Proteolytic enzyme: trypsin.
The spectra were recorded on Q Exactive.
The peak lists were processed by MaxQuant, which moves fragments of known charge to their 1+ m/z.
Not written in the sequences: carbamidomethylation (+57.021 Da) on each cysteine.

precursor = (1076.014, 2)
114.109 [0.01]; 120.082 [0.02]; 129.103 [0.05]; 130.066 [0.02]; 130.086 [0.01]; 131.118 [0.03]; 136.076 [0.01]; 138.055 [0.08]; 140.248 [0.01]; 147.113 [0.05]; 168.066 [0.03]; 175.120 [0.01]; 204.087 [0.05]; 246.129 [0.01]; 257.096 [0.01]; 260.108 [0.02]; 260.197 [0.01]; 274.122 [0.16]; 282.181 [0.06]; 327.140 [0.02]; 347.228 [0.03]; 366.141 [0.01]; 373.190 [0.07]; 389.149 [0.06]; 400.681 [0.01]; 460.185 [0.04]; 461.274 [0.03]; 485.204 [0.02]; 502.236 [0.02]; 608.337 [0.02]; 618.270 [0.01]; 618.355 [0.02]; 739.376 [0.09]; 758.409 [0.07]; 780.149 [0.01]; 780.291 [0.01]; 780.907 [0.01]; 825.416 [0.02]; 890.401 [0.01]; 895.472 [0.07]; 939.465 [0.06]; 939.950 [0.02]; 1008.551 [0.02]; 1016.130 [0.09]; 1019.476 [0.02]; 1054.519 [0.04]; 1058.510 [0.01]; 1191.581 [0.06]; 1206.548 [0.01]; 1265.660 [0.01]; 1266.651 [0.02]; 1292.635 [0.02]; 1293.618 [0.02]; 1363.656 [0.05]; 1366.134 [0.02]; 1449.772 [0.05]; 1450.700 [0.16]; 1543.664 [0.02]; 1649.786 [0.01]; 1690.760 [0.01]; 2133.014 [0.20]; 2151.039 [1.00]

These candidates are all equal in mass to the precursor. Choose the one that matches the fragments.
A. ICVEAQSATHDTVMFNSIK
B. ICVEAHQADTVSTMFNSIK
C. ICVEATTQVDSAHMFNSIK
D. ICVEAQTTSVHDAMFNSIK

A fits best.

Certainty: 99%
Ion assignments:
immonium F: 120.082
y1-H2O: 129.103
y1-NH3: 130.086
y1: 147.113
a2: 246.129
y2: 260.197
b2: 274.122
y3: 347.228
b3: 373.190
internal-CVE: 389.149
internal-CVEA: 460.185
y4: 461.274
b4: 502.236
y5: 608.337
y6: 739.376
y15^2: 825.416
y17^2: 939.465
y18^2: 1019.476
y9: 1054.519
y10: 1191.581
y11: 1292.635
y12: 1363.656
y13: 1450.700
b14: 1543.664
y15: 1649.786
b15: 1690.760